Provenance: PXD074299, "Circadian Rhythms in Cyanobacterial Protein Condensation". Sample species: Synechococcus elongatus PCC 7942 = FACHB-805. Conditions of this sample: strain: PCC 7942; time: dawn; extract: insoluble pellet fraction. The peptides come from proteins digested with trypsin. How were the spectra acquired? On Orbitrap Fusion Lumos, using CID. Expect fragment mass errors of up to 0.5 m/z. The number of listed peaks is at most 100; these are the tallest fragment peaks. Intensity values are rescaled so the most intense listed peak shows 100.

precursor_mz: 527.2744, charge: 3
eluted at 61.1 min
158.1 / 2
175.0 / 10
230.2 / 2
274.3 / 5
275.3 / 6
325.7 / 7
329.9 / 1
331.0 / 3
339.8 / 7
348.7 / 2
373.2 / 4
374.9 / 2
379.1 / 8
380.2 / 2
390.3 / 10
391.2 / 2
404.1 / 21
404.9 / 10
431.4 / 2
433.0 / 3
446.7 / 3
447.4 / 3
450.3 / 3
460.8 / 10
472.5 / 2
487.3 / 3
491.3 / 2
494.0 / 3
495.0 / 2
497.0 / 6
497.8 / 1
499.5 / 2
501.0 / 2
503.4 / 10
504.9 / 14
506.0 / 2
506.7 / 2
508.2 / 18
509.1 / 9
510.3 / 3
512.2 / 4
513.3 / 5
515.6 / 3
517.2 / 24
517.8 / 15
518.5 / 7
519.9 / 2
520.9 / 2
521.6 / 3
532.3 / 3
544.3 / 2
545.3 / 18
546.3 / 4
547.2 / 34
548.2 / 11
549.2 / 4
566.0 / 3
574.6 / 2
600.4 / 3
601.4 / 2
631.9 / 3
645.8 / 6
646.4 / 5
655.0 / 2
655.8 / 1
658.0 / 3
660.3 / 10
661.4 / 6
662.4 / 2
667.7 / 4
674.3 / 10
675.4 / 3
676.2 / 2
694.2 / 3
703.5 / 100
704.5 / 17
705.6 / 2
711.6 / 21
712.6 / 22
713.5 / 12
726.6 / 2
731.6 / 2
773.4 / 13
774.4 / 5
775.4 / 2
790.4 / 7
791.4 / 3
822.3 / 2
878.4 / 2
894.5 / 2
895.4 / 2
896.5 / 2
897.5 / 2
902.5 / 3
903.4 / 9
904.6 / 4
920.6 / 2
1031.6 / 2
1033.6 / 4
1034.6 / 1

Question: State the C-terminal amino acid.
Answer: R, arginine.

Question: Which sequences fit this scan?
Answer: [TMT6plex]-YREEILPC[Carbamidomethyl]DR [very strong]

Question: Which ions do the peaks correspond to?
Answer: 703.5 (b9++), 547.2 (y4), 517.2 (b6++), 404.1 (b4++), 508.2 (b6-H2O++ or y8-NH3++), 773.4 (y6), 548.2 (y4 isotope), 460.8 (b5++), 660.3 (y5), 175.0 (y1), 903.4 (b5-NH3), 790.4 (b4-NH3), 645.8 (b8++), 774.4 (y6 isotope), 1033.6 (b6), 904.6 (b5-NH3 isotope), 450.3 (y3), 566.0 (b7++), 532.3 (b2-NH3), 791.4 (b4-NH3 isotope), 920.6 (b5), 1034.6 (b6 isotope)

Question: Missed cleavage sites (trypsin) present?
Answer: The count is 1, after R2.

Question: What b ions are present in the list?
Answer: b4, b5, b6, b7, b8 and b9.

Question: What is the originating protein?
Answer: RING-type E3 ubiquitin transferase (Synpcc7942_1526, Q31N13), residues 186 to 195.

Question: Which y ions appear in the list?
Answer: y1, y3, y4, y5 and y6.